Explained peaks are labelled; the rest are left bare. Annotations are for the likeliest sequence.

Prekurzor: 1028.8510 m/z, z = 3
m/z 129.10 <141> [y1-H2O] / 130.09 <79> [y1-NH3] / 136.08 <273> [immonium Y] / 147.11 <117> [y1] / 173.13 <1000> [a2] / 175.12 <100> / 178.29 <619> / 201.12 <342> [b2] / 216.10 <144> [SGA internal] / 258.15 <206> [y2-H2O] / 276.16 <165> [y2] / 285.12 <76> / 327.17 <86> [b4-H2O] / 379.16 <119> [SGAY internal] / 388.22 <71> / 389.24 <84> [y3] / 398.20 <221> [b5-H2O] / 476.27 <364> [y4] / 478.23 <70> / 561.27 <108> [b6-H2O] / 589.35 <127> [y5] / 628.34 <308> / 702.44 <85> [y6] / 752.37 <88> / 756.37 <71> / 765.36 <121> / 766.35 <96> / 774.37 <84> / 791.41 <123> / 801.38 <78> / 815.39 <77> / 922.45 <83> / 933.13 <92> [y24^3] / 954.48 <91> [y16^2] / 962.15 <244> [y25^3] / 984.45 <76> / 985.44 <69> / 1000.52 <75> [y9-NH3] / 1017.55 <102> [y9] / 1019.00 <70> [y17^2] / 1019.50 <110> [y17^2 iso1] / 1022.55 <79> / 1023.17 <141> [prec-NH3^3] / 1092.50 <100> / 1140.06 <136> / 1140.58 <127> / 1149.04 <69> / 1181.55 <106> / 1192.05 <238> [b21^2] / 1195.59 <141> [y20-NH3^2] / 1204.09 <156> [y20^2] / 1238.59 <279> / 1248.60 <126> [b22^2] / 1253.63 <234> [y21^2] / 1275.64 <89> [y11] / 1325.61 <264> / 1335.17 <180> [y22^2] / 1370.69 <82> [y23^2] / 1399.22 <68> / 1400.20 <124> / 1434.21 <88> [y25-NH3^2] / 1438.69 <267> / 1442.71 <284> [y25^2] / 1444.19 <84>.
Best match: SISGAYVQNKEFRETVEEGEEIISLEK
Estimated probability: 0.99
Elemental formula: C134H214N34O49
Calculated monoisotopic mass: 3083.5299 Da
Precursor error: +0.4 ppm
Matched intensity: 61%
Bond coverage: 16 of 26
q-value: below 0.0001
Protein: Nuclear autoantigenic sperm protein (Nasp, Q99MD9)
Location: 242-268
Stretches of unproven order: S1-I2, Q8-K10, F12-V16, G19-E21

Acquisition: Sample origin: Mus musculus. Experimental condition: material: chromatoid body from testis; genotype: control (Smg6 floxed, Ngn3-Cre negative); extract: DDX4 immunoprecipitation (chromatoid body isolation). Digestion was done with trypsin. Fragment spectra were generated by HCD and measured on LTQ Orbitrap Elite.